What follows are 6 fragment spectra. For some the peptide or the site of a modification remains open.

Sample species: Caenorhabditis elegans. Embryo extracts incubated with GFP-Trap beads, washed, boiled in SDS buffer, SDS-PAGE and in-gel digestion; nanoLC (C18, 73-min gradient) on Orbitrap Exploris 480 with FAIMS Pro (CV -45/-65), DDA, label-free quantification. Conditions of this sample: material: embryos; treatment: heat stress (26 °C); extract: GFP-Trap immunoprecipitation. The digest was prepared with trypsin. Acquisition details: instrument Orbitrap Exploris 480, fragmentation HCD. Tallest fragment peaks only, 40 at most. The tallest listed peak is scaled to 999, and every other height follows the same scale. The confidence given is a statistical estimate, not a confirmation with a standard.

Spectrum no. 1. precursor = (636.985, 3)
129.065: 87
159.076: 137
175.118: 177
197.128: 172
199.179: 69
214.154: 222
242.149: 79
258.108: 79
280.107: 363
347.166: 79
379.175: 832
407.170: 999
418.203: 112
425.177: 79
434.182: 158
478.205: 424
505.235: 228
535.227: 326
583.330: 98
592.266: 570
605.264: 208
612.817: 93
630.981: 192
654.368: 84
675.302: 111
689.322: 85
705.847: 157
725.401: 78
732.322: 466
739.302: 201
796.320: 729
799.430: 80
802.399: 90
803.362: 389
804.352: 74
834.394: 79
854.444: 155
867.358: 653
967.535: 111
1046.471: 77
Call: QIEQGEAE(+57.02)LEAAHTVAR
Confidence in the match: 65%
Next best: QIEQGE(+57.02)AELEAAHTVAR, 5%
Neutral mass: 1907.933 Da
Explained peaks for the leading candidate:
y1 175.118
a2 214.154
b2 242.149
y5 583.330
y11++ 612.817
prec-H2O+++ 630.981
y6 654.368
y13++ 705.847
y7 725.401
y15++ 834.394
y8 854.444
y9 967.535

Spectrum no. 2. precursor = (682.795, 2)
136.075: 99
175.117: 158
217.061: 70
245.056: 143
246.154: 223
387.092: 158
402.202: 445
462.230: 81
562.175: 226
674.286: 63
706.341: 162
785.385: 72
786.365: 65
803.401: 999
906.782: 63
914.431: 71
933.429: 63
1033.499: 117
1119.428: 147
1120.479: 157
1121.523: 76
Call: M(+15.99)D(-18.01)STEPPFSEAR
Confidence in the match: 80%
Next best: none in contention
Neutral mass: 1363.575 Da
Explained peaks:
y1 175.117
a2 217.061
b2 245.056
y2 246.154
y7++ 402.202
y4 462.230
b5 562.175
prec-NH3++ 674.286
y6 706.341
y7-H2O 785.385
y7-NH3 786.365
y7 803.401
y8-H2O 914.431
y9 1033.499
b10 1119.428

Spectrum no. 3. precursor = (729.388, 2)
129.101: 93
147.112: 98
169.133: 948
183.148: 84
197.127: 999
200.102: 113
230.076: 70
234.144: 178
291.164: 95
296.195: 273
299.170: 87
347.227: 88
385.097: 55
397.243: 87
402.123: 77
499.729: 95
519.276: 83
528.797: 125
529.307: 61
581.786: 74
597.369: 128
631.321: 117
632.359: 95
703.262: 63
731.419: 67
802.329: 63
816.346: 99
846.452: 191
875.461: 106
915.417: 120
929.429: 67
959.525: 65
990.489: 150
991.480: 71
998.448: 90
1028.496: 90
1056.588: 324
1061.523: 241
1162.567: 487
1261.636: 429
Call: PVVTADYDHIISK
Confidence in the match: 99%
Next best: none in contention
Matched intensity: 68%
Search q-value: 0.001
Neutral mass: 1456.761 Da
Peptide ends: one end was not made by the enzyme
Explained peaks:
y1-H2O 129.101
y1 147.112
a2 169.133
b2 197.127
y2 234.144
b3 296.195
y3 347.227
b4 397.243
b9++ 499.729
y10++ 581.786
y5 597.369
y11++ 631.321
y7 875.461
y8 990.489
b9 998.448
y9 1061.523
y10 1162.567
y11 1261.636

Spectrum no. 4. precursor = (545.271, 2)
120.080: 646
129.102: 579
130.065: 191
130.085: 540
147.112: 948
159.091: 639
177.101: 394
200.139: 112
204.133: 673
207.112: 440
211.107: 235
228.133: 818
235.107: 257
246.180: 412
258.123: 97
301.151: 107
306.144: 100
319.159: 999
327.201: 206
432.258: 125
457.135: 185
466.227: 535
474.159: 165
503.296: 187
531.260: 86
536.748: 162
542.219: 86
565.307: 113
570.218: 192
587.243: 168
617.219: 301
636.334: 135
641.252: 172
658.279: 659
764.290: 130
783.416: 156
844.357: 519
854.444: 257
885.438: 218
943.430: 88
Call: GFGD(-18.01)DIAWVK
Confidence in the match: 45%
Next best: GFGDD(-18.01)IAWVK, 45%
Neutral mass: 1088.527 Da
Explained peaks for the leading candidate:
imm(F) 120.080
y1-H2O 129.102
y1-NH3 130.085
y1 147.112
imm(W) 159.091
a2 177.101
y2 246.180
internal-AW 258.123
y3 432.258
b5 474.159
y4 503.296
b6 587.243
b7 658.279
b8 844.357
y8 885.438
b9 943.430

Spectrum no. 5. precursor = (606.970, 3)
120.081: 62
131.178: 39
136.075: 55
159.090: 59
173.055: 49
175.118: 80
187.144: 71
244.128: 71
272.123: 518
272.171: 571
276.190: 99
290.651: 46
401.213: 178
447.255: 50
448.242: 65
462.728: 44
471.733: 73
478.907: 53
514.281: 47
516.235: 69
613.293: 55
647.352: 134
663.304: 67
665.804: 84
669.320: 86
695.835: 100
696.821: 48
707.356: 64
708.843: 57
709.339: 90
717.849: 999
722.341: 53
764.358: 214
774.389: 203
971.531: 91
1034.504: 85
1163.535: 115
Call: no confident match
Neutral mass: 1817.888 Da

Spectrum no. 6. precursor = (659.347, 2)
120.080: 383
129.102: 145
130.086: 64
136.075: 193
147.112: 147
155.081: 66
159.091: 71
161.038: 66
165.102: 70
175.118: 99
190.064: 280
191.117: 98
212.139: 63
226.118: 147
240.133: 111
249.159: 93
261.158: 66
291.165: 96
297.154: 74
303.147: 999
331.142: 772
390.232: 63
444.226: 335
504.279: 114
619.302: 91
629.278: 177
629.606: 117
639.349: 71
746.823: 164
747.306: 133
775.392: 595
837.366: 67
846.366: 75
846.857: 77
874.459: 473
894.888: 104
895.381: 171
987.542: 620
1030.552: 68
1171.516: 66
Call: (+57.02)-C(+57.02)LLVGVDNVGSK
Confidence in the match: 60%
Next best: none in contention
Neutral mass: 1316.679 Da
Explained peaks:
y1-H2O 129.102
y1-NH3 130.086
y1 147.112
a1 190.064
y3 291.165
a2 303.147
b2 331.142
y4 390.232
b3 444.226
y5 504.279
y6 619.302
y8 775.392
y9 874.459
y10 987.542